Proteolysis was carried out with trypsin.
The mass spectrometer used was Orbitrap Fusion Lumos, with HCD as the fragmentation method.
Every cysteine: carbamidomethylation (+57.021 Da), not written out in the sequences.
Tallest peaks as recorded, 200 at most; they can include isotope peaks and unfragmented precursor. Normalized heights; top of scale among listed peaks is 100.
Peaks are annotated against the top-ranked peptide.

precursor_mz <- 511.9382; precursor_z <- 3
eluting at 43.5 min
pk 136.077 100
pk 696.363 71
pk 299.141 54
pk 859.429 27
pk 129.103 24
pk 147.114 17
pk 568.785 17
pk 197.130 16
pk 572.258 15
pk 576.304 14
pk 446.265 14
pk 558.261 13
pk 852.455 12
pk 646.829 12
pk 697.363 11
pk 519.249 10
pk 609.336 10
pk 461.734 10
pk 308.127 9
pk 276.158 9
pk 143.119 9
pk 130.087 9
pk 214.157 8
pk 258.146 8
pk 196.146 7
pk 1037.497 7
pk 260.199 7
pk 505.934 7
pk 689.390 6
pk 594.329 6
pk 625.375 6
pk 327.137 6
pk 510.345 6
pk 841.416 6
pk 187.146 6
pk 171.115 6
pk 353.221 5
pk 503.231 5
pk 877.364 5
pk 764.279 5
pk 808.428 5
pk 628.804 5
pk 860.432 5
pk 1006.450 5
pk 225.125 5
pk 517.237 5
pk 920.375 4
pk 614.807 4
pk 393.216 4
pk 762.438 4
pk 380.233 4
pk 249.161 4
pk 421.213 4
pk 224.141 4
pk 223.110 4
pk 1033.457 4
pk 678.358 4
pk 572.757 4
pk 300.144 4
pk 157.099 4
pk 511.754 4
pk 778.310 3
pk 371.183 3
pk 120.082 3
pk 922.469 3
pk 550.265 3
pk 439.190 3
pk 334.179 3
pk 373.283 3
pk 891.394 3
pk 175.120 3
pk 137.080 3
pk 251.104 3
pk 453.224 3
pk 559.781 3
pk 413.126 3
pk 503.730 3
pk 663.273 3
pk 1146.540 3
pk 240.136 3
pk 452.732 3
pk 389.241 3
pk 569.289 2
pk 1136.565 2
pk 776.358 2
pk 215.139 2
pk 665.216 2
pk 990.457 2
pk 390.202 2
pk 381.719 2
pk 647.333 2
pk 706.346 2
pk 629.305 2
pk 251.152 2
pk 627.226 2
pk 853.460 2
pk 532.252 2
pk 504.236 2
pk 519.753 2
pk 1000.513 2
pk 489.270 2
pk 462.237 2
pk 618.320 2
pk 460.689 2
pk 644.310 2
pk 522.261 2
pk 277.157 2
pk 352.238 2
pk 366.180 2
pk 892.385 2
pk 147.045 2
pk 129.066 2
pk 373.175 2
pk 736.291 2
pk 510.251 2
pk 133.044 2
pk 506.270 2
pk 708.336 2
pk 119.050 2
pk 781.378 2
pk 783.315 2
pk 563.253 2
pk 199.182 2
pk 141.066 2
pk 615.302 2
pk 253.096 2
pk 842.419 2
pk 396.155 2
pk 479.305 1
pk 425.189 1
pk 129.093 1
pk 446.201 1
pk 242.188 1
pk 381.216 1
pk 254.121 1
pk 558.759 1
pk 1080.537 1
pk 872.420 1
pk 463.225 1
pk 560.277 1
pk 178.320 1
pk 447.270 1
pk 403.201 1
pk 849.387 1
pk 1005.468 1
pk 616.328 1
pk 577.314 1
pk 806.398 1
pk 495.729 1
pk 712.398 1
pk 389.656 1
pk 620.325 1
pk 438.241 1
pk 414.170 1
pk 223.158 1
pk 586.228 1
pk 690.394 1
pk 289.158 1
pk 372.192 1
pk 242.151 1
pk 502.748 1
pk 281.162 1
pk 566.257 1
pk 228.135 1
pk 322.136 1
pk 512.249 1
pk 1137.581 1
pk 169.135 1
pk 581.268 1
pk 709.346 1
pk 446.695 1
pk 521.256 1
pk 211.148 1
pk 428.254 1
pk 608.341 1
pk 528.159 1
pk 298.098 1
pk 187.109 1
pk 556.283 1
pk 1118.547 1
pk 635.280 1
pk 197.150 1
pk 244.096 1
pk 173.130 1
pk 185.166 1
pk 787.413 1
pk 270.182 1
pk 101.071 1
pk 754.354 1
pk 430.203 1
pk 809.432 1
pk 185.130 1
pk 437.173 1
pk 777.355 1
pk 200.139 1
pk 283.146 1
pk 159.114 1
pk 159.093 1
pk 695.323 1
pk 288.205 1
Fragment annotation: 101.071 [a1], 129.103 [y1-H2O], 130.087 [y1-NH3], 133.044 [imm(C(cam))], 147.114 [y1], 187.146 [y3²⁺], 214.157 [a2], 224.141 [b2-H2O], 225.125 [b2-NH3], 242.151 [b2], 242.188 [y2-H2O], 260.199 [y2], 270.182 [internal LGV], 281.162 [b3-H2O], 366.180 [internal DHL], 373.283 [y3], 380.233 [b4-H2O], 381.216 [b4-NH3], 381.719 [y6²⁺], 413.126 [internal DCH], 452.732 [y7-H2O²⁺], 453.224 [y7-NH3²⁺], 461.734 [y7²⁺], 462.237 [y7²⁺ isotope], 479.305 [b5-H2O], 505.934 [p-H2O³⁺], 506.270 [p-H2O³⁺ isotope], 510.251 [y8-H2O²⁺], 519.249 [y8²⁺], 519.753 [y8²⁺ isotope], 528.159 [internal DCHD], 559.781 [y9-H2O²⁺], 568.785 [y9²⁺], 569.289 [y9²⁺ isotope], 572.258 [b10-H2O²⁺], 572.757 [b10-H2O²⁺ isotope], 581.268 [b10²⁺], 594.329 [b6-H2O], 608.341 [y5-NH3], 618.320 [y10²⁺], 625.375 [y5], 628.804 [b11-H2O²⁺], 629.305 [b11-H2O²⁺ isotope], 646.829 [y11²⁺], 647.333 [y11²⁺ isotope], 754.354 [b7-H2O], 762.438 [y6], 922.469 [y7], 1006.450 [b9-H2O], 1037.497 [y8], 1118.547 [y9-H2O], 1136.565 [y9]
Peptide call: QLGVVDCHDHLIK [99%]
Modifications: only the fixed ones; Elemental formula: C66H108N20O20S; Calculated mass: 1532.7769 Da; Precursor mass error: +10.3 ppm; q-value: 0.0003; Neutral mass: 1532.793 Da
Another precursor seems to contribute: AVYISVQDK (2+, m/z 511.78): 171.115 [b2], 334.179 [b3], 390.202 [y3], 489.270 [y4], 576.304 [y5], 689.390 [y6], 852.455 [y7]